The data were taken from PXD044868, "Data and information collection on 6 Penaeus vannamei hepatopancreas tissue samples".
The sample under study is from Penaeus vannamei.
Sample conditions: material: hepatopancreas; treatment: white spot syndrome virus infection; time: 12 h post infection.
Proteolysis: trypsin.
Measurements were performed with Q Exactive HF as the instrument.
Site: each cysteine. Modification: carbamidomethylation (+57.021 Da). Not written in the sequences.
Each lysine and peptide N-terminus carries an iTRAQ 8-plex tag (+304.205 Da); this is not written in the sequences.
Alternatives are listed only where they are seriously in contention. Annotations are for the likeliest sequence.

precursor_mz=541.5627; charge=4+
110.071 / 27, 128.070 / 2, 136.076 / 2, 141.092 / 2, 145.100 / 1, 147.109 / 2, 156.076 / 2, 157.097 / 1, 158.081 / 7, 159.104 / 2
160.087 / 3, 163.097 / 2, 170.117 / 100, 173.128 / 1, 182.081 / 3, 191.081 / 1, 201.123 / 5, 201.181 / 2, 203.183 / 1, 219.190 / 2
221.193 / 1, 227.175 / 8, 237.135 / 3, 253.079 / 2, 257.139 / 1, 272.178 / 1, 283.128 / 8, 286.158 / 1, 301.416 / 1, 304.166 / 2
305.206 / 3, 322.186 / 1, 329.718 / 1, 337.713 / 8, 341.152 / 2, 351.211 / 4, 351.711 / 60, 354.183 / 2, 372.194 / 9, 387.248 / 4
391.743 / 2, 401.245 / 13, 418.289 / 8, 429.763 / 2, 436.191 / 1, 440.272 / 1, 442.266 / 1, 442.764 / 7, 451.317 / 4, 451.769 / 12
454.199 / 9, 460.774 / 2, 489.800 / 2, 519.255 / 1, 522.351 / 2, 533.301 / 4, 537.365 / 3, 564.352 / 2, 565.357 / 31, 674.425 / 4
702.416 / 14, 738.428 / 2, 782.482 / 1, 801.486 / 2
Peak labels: 451.317 = y1 +K, 522.351 = y2 +A, 738.428 = y4 +SE, 442.266 = b1 +H, 782.482 = b4 +LNL, 391.743 = b4^2, 440.272 = b5^2 +P, 489.800 = b6^2 +V, 110.071 = imm(H)
Proposed peptide: HLNLPVFNSVSEAK
Confidence: fairly confident, 90%
Lower-ranked matches: none
Mods: only the fixed ones | Chemical formula: C84[13C]14H159N25[15N]2O27 | Calculated mass: 2162.2309 Da | Backbone bonds with an ion: 7 of 13 | Protein: Succinate--CoA ligase [ADP/GDP-forming] subunit alpha, mitochondrial (C7M84_021485, A0A3R7PBU9) | Species: Penaeus vannamei | Observed mass: 2162.222 Da | Order not shown by the fragments: L2-L4, F7-V10, S11-E12